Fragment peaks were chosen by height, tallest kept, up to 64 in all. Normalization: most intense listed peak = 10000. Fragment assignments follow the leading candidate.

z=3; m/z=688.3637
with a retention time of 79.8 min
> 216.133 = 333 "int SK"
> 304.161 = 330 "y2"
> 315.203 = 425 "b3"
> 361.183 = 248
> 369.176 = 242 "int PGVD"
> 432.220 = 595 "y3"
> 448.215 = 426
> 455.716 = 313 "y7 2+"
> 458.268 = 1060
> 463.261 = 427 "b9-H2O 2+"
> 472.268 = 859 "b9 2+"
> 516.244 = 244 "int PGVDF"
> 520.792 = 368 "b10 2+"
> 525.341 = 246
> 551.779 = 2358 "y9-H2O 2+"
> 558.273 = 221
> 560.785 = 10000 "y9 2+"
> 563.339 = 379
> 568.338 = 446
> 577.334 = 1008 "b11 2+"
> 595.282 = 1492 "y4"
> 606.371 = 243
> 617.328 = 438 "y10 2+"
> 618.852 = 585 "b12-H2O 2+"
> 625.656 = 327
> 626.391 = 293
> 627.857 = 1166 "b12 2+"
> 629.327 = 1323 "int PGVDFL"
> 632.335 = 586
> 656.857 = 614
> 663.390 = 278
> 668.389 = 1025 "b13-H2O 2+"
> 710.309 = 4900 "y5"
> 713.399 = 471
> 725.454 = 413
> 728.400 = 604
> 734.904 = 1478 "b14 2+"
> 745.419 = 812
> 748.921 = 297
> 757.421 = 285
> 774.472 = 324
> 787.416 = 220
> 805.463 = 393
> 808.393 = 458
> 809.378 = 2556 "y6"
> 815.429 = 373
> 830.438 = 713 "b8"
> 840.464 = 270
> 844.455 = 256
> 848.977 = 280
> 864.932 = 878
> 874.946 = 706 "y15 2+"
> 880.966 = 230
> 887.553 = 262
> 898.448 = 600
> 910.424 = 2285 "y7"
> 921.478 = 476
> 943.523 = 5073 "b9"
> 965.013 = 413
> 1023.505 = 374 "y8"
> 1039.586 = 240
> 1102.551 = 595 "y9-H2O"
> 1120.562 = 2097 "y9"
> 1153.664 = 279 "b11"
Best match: VSKPGVDFLPLTVDYQER, high, 99%
PTMs: none
Chemical formula: C94H147N23O29
Theoretical neutral mass: 2062.0735 Da
Explained intensity: 76%
Measured neutral mass: 2062.069 Da
Order not shown by the fragments: V1-K3, P4-F8, E17-R18

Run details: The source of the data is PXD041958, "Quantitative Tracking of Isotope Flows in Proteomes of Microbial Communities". Digestion was done with trypsin. The spectra come from LTQ Orbitrap Velos, and fragmentation was by CID.